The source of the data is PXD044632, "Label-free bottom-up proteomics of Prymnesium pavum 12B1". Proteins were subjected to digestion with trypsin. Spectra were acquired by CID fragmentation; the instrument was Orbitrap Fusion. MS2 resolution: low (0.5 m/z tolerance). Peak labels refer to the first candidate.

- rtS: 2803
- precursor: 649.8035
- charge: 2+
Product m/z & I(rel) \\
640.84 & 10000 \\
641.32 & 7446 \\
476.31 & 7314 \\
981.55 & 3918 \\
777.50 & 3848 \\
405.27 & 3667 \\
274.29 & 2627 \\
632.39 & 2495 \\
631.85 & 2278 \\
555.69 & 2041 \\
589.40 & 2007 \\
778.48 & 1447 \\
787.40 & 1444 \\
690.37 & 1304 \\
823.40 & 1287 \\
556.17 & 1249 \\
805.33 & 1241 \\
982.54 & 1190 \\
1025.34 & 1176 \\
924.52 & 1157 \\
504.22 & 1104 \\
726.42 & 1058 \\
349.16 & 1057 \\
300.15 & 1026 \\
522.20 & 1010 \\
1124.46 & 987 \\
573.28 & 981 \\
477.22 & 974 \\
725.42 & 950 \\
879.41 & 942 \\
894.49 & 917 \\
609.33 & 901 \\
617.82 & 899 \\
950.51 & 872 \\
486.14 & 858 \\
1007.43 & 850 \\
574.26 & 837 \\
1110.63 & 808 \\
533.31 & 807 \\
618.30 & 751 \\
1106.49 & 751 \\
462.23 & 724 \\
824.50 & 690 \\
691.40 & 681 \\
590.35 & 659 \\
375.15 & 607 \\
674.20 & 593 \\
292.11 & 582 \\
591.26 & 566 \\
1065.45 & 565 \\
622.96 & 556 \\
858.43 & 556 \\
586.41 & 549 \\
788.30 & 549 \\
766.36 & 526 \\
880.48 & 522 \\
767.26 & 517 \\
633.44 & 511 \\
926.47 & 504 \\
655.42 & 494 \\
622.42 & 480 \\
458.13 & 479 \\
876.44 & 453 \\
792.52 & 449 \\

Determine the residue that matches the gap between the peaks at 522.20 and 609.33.
The distance between the peaks is 87.13, which fits the residue mass of serine (S), 87.03.

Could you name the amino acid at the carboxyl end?
R (arginine).

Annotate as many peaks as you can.
y2 = 274.29, b3-18 = 300.15, b4 = 375.15, y3 = 405.27, y4 = 476.31, y4 isotope = 477.22, b5-18 = 504.22, b5 = 522.20, y5 = 589.40, y5 isotope = 590.35, b6 = 609.33, precursor-18^2 = 640.84, y6 = 690.37, y6 isotope = 691.40, y7 = 777.50, y7 isotope = 778.48, b8-18 = 805.33, b8 = 823.40, b8 isotope = 824.50, b9-18 = 876.44, b9 = 894.49, y8 = 924.52, y9 = 981.55, y9 isotope = 982.54, b10-18 = 1007.43, b10 = 1025.34, b11-18 = 1106.49, y10 = 1110.63, b11 = 1124.46

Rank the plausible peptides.
- STEGM(ox)STIAMVR - 99%

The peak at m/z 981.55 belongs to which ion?
The signal at m/z 981.55 corresponds to y9, namely the last 9 residues (GMSTIAMVR), charge 1+.

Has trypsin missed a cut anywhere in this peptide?
No site was missed.